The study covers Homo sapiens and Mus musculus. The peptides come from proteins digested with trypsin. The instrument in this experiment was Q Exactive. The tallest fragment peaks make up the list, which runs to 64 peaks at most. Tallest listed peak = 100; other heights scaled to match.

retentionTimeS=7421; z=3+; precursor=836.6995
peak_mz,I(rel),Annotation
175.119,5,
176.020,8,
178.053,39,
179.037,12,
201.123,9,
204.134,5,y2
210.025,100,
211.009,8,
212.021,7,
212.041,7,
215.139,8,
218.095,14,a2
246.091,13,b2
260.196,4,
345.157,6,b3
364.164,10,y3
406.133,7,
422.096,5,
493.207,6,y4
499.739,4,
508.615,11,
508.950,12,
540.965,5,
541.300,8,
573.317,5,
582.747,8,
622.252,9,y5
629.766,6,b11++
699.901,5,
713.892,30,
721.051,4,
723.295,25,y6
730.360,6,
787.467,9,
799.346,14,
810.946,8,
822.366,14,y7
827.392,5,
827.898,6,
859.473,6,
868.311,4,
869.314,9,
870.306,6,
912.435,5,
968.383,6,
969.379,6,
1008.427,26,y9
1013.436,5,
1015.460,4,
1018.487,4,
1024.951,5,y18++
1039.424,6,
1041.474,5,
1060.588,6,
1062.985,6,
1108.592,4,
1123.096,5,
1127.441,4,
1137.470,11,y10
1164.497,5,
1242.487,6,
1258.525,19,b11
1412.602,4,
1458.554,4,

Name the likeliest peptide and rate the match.
NMVDPKDIDDDLEGEVTEEC(cam)GK
Certainty: 99%
Not ruled out: nothing close

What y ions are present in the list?
y2, y3, y4, y5, y6, y7, y9, y10 and y18.

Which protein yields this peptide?
Poly(U)-binding-splicing factor PUF60 (PUF60, Q9UHX1, Homo sapiens), residues 468 to 489 (other genes whose proteins hold it: 1).

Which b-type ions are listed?
b2, b3 and b11.

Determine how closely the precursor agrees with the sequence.
m/z (calc) = 836.6966; error = +3.5 ppm.